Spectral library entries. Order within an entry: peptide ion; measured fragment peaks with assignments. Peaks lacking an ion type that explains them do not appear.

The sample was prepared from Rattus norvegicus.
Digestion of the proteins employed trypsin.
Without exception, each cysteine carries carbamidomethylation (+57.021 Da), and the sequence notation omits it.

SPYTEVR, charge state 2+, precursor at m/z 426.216
mz 112.087 | I 85 | ion imm(R-NH3)
mz 136.075 | I 999 | ion imm(Y)
mz 157.097 | I 769 | ion a2
mz 158.092 | I 181 | ion y1-NH3
mz 175.119 | I 598 | ion y1
mz 185.092 | I 273 | ion b2
mz 274.187 | I 586 | ion y2
mz 382.699 | I 102 | ion y6^2
mz 403.230 | I 157 | ion y3
mz 504.277 | I 528 | ion y4
mz 649.326 | I 101 | ion y5-H2O
mz 667.339 | I 835 | ion y5
Assignment confidence: high

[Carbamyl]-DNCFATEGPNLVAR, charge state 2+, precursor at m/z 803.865
mz 120.081 | I 258 | ion imm(F)
mz 133.043 | I 211 | ion imm(C(cam))
mz 159.040 | I 106 | ion b1
mz 175.118 | I 413 | ion y1
mz 246.155 | I 345 | ion y2
mz 255.071 | I 171 | ion b2-H2O
mz 269.123 | I 80 | ion int. GPN
mz 273.082 | I 331 | ion b2
mz 345.223 | I 212 | ion y3
mz 433.112 | I 341 | ion b3
mz 458.308 | I 77 | ion y4
mz 669.402 | I 227 | ion y6
mz 726.423 | I 999 | ion y7
mz 837.451 | I 84 | ion y8-H2O
mz 855.466 | I 312 | ion y8
mz 956.514 | I 551 | ion y9
mz 1009.537 | I 114 | ion y10-H2O
mz 1027.549 | I 567 | ion y10
mz 1174.612 | I 310 | ion y11
Assignment confidence: fairly high

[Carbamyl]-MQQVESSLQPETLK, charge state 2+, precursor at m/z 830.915
mz 101.071 | I 497 | ion imm(Q)
mz 102.055 | I 82 | ion imm(E)
mz 104.053 | I 239 | ion imm(M)
mz 129.102 | I 165 | ion y1-H2O
mz 130.086 | I 130 | ion y1-NH3
mz 147.058 | I 89 | ion a1
mz 147.112 | I 232 | ion y1
mz 175.053 | I 231 | ion b1
mz 201.122 | I 116 | ion int. SL
mz 227.102 | I 143 | ion int. PE
mz 229.117 | I 83 | ion int. VE
mz 257.124 | I 419 | ion int. QQ
mz 260.196 | I 107 | ion y2
mz 303.111 | I 339 | ion b2
mz 310.139 | I 123 | ion int. PET-H2O
mz 328.149 | I 226 | ion int. PET
mz 361.242 | I 188 | ion y3
mz 431.169 | I 285 | ion b3
mz 530.237 | I 181 | ion b4
mz 569.328 | I 91 | ion y5-H2O
mz 587.338 | I 999 | ion y5
mz 697.383 | I 118 | ion y6-H2O
mz 698.370 | I 127 | ion y6-NH3
mz 1002.545 | I 141 | ion y9
mz 1131.586 | I 185 | ion y10
mz 1230.650 | I 99 | ion y11
Assignment confidence: fairly high

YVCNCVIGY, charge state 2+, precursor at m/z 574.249
mz 133.043 | I 245 | ion imm(C(cam))
mz 136.075 | I 999 | ion imm(Y)
mz 182.081 | I 770 | ion y1
mz 235.143 | I 111 | ion a2
mz 239.102 | I 458 | ion y2
mz 263.138 | I 196 | ion b2
mz 374.149 | I 58 | ion int. VCN
mz 423.168 | I 100 | ion b3
mz 435.111 | I 152 | ion int. CNC
mz 534.177 | I 63 | ion int. VCNC
mz 537.210 | I 49 | ion b4
mz 697.242 | I 85 | ion b5
Assignment confidence: high